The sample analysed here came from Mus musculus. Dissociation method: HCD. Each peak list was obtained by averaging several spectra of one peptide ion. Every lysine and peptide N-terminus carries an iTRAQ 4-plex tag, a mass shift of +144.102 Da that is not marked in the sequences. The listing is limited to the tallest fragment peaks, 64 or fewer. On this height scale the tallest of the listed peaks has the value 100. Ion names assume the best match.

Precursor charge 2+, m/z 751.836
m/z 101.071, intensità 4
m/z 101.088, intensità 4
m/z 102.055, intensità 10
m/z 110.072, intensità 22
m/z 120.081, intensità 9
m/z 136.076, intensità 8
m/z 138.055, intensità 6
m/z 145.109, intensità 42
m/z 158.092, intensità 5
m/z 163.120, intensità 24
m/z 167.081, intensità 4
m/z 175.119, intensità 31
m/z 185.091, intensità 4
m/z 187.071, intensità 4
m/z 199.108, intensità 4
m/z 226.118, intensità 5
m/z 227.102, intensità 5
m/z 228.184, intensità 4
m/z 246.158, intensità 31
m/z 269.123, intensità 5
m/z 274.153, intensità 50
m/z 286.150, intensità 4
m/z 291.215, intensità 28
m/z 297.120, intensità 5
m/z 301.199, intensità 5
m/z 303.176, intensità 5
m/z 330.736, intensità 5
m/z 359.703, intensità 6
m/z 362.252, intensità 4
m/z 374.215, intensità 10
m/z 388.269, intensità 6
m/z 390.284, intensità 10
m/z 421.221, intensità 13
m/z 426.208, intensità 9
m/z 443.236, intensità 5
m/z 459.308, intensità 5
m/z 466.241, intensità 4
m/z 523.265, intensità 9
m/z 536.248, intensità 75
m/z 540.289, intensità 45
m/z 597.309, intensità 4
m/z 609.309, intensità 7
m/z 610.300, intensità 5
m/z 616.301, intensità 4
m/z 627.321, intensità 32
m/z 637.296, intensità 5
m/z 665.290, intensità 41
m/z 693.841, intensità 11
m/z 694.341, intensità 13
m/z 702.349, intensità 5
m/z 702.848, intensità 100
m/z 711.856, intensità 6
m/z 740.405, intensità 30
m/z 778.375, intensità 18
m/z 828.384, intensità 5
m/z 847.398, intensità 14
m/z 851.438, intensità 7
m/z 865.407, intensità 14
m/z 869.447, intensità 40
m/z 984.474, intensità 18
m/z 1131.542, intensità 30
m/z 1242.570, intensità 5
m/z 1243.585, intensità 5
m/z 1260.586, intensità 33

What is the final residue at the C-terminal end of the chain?
Arginine, i.e. R.

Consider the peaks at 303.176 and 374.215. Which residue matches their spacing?
Gap of 71.039 observed, consistent with residue mass 71.037 for alanine (A).

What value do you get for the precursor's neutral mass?
M = (m/z − 1.00728) × 2 = 1501.657 Da.

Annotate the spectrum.
175.119 (y1+ +R), 303.176 (y2+ +Q), 374.215 (y3+ +A), 274.153 (b1+ +E), 421.221 (b2+ +F), 536.248 (b3+ +D), 665.290 (b4+ +E), 778.375 (b5+ +L), 865.407 (b6+ +S), 158.092 (y1-NH3+), 286.150 (y2-NH3+), 443.236 (y4-H3PO4+), 540.289 (y5-H3PO4+), 627.321 (y6-H3PO4+), 740.405 (y7-H3PO4+), 869.447 (y8-H3PO4+), 984.474 (y9-H3PO4+), 1131.542 (y10-H3PO4+), 847.398 (b6-H2O+), 246.158 (a1+), 637.296 (a4+), 702.848 (parent-H3PO4++), 167.081 (internal SP-H2O), 185.091 (internal SP), 101.071 (immonium Q), 102.055 (immonium E), 120.081 (immonium F), 145.109 (tag ion)

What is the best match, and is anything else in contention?
EFDELSPS[+79.9663]AQR
Match probability: 99%
Not ruled out: -

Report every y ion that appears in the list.
y1, y2 and y3.

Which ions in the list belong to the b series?
b1, b2, b3, b4, b5 and b6.

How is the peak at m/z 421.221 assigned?
What appears at m/z 421.221 is b2+, namely the first 2 residues (EF), charge 1+.

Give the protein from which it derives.
Sarcoplasmic/endoplasmic reticulum calcium ATPase 2 (Atp2a2, O55143), residues 656 to 666.